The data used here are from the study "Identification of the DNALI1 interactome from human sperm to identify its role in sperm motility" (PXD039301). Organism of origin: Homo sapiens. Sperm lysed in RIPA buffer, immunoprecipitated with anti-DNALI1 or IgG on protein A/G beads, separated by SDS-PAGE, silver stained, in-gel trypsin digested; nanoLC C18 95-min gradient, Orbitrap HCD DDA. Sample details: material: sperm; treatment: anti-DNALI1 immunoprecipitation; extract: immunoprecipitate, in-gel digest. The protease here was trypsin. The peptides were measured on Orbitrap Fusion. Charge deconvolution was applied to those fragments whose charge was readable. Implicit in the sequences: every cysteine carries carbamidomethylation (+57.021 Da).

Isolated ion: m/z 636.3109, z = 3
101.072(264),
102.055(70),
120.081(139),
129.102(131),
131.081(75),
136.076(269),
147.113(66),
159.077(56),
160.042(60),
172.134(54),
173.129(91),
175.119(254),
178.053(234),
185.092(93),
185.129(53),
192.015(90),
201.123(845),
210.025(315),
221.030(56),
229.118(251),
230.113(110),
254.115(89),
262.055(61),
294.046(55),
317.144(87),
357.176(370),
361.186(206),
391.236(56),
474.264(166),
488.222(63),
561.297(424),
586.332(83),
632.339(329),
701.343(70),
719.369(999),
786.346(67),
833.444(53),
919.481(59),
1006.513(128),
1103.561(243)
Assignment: DIQMTQSPSSLSASLGER
Confidence in the match: almost certain, 99%
Modifications: none
Calculated mass: 1905.9102 Da
Error: +0.3 ppm
Explained intensity: 73%
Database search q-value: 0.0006
Peptide ends: one end was not made by the enzyme
Fragment ions:
101.072(264) imm(Q),
102.055(70) imm(E),
120.081(139) ?,
129.102(131) ?,
131.081(75) int. SA-CO,
136.076(269) ?,
147.113(66) ?,
159.077(56) int. SA,
160.042(60) ?,
172.134(54) ?,
173.129(91) ?,
175.119(254) y1,
178.053(234) ?,
185.092(93) int. SP,
185.129(53) ?,
192.015(90) ?,
201.123(845) a2,
210.025(315) ?,
221.030(56) ?,
229.118(251) b2,
230.113(110) int. TQ,
254.115(89) ?,
262.055(61) ?,
294.046(55) ?,
317.144(87) int. TQS,
357.176(370) b3,
361.186(206) y3,
391.236(56) ?,
474.264(166) y4,
488.222(63) b4,
561.297(424) y5,
586.332(83) ?,
632.339(329) y6,
701.343(70) y14-H2O++,
719.369(999) y7,
786.346(67) b7-H2O,
833.444(53) ?,
919.481(59) y9,
1006.513(128) y10,
1103.561(243) y11